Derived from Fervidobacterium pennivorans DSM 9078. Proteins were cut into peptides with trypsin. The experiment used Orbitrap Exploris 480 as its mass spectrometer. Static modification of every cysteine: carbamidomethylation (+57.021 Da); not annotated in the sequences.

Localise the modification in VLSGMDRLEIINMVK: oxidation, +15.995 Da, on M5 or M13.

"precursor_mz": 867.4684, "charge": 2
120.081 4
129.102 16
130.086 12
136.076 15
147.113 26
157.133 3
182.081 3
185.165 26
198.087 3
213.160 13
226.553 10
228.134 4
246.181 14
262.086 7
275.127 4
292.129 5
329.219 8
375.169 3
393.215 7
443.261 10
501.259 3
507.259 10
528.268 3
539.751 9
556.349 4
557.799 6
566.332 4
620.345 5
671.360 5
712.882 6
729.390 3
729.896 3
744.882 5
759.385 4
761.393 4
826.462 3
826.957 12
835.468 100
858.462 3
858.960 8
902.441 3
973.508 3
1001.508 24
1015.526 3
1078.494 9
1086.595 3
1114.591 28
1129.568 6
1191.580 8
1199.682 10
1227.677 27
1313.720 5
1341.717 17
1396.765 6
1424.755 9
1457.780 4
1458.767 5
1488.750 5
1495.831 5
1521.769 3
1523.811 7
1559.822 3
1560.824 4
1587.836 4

M13 is the site: VLSGMDRLEIINM(+15.99)VK. Modification at M13 explains b(9) at 1001.508, b(10) at 1114.591 and b(11) at 1227.677; modification at M5 does not.

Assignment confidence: secure, 99%
Ion assignments: y(1) = 147.113, y(2) = 246.181, y(3) = 393.215, y(4) = 507.259, y(5) = 620.345, y(9)²⁺ = 566.332, y(13) = 1521.769, y(13)²⁺ = 761.393, b(2) = 213.160, b(7) = 759.385, b(9) = 1001.508, b(9)²⁺ = 501.259, b(10) = 1114.591, b(10)²⁺ = 557.799, b(11) = 1227.677, b(12) = 1341.717, b(12)²⁺ = 671.360, b(13) = 1488.750, b(13)²⁺ = 744.882, b(14) = 1587.836, y(1)-H2O = 129.102, y(1)-NH3 = 130.086, y(3)-CH4SO = 329.219, y(4)-CH4SO = 443.261, y(5)-CH4SO = 556.349, y(13)-CH4SO = 1457.780, y(13)-CH4SO²⁺ = 729.390, b(13)-CH4SO = 1424.755, a(2) = 185.165, a(9) = 973.508, a(10) = 1086.595, a(11) = 1199.682, a(12) = 1313.720, a(14) = 1559.822, precursor-CH4SO²⁺ = 835.468, precursor-H2O²⁺ = 858.462, precursor-NH3²⁺ = 858.960, internal IN = 228.134, internal NM(+15.99) = 262.086, internal INM(+15.99) = 375.169, y(13)-CH4SO²⁺+i = 729.896, a(14)+i = 1560.824